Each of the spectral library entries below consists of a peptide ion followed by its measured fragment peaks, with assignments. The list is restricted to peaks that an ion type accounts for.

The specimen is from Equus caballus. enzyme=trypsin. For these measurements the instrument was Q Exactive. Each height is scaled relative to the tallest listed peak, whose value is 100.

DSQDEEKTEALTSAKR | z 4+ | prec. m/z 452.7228
'157.1339' '6' (int. AL-CO), '175.0715' '47' (a2), '175.1191' '43' (y1), '185.0560' '13' (b2-H2O)
'185.1289' '5' (int. AL), '203.0663' '14' (b2), '203.1029' '10' (int. TE-CO), '216.0983' '6' (int. SQ)
'217.0823' '8' (int. DE-CO), '227.0663' '7' (int. DE-H2O), '231.0978' '12' (int. TE), '245.0769' '10' (int. DE)
'302.1343' '6' (int. TEA), '303.2142' '11' (y2), '374.2515' '19' (y3), '430.2293' '6' (int. KTEA)
'461.2834' '67' (y4), '544.3214' '5' (y5-H2O), '562.3313' '100' (y5), '675.4157' '20' (y6)
'746.4531' '16' (y7), '875.4965' '6' (y8), '976.5452' '7' (y9)
Conf.: 0.99

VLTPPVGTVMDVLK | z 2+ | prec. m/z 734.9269
'130.0865' '38' (y1-NH3), '147.1131' '78' (y1), '169.1337' '76' (int. PV-CO), '171.1129' '63' (int. TP-CO)
'181.0974' '12' (int. TP-H2O), '185.1651' '89' (a2), '195.1129' '15' (int. PP), '197.1288' '37' (int. PV)
'199.1077' '21' (int. TP), '201.1234' '12' (int. TV), '213.1601' '100' (b2), '215.1392' '17' (int. LT)
'260.1973' '41' (y2), '294.1817' '20' (int. PPV), '296.1975' '13' (b3-H2O), '314.2075' '20' (b3)
'359.2650' '25' (y3), '474.2935' '14' (y4), '605.3315' '14' (y5), '862.4713' '57' (y8)
'961.5392' '20' (y9), '1058.5933' '64' (y10), '1155.6467' '62' (y11)
Conf.: 0.99